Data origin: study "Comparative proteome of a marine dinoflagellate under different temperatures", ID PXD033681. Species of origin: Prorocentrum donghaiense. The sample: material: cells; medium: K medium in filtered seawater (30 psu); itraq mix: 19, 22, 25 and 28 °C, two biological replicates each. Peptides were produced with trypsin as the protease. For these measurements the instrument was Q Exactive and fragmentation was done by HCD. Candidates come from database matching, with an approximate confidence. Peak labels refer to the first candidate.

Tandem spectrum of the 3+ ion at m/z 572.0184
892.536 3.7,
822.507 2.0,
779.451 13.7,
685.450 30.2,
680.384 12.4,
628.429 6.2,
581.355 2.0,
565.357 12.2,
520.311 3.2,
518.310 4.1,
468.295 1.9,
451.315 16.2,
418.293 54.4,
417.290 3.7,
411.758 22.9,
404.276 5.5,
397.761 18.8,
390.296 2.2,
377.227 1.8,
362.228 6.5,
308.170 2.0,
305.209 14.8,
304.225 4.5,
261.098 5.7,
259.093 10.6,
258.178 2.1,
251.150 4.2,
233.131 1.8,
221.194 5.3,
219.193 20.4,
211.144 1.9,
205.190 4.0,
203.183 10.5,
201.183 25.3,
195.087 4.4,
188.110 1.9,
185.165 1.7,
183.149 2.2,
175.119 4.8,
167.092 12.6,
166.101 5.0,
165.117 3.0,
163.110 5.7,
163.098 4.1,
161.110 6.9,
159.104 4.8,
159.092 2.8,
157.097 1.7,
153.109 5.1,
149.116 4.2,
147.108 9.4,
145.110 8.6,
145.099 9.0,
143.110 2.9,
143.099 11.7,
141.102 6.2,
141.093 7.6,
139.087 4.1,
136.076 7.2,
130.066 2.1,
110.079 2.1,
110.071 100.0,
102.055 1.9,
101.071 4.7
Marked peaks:
m/z 451.315: y1
m/z 565.357: y2
m/z 680.384: y3
m/z 779.451: y4
m/z 892.536: y5
m/z 418.293: b1
m/z 628.429: b3
m/z 685.450: b4
m/z 822.507: b5
m/z 411.758: b5^2
m/z 468.295: b6^2
m/z 390.296: a1
m/z 167.092: int(GH-CO)
m/z 183.149: int(PL-CO)
m/z 195.087: int(GH)
m/z 211.144: int(PL)
m/z 251.150: int(HL)
m/z 308.170: int(LGH)
m/z 110.071: H immonium
m/z 305.209: whole tag
Best match: [+304.2054]-LPLGHLVDNK[+304.2054]
Confidence: 99%
Modified residues: an iTRAQ 8-plex tag on the N-terminus and an iTRAQ 8-plex tag on K10 | Precursor mass error: -3.8 ppm | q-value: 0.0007 | Protein match: Serine/threonine-protein phosphatase (PCOR1329_LOCUS66349, A0ABN9WG58) | Position in protein: 254-263 | Neutral mass: 1713.033 Da | Residues the ladder does not order: P2-L3